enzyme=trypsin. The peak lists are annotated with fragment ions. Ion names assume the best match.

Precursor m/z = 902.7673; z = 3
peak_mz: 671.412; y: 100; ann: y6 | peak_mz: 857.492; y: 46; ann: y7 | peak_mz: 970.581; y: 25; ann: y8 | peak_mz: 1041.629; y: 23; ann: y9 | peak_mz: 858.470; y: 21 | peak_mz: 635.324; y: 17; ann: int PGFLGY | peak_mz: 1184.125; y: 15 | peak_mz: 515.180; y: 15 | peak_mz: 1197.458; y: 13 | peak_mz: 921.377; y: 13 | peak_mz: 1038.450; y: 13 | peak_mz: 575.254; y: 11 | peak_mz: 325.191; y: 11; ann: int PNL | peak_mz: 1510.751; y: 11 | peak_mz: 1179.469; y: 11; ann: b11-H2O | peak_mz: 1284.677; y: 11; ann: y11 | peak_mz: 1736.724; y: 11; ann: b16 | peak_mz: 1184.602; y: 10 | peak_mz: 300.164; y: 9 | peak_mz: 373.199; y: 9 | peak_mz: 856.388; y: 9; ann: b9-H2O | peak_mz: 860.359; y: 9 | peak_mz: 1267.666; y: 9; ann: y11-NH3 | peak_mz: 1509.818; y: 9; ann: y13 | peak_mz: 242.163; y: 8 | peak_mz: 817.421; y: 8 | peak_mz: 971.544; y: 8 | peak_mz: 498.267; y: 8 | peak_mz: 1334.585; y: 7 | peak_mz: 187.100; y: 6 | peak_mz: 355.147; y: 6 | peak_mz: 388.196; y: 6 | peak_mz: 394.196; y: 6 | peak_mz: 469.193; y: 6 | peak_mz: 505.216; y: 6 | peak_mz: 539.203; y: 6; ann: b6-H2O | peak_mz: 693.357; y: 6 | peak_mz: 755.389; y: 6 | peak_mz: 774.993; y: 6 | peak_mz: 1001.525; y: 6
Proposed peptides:
#1 EGDTPGFLGYC[Carbamidomethyl]PQENALWPNLTVK, 90%
Mods: carbamidomethylation on C11
Molecular formula: C122H180N30O38S
Monoisotopic mass: 2705.2796 Da
Precursor mass error: +0.2 ppm
Matched intensity: 53%
Cleavages seen: 6 of 23
Order taken from the database: E1-C11, P12-Q13, E14-N15, P19-K24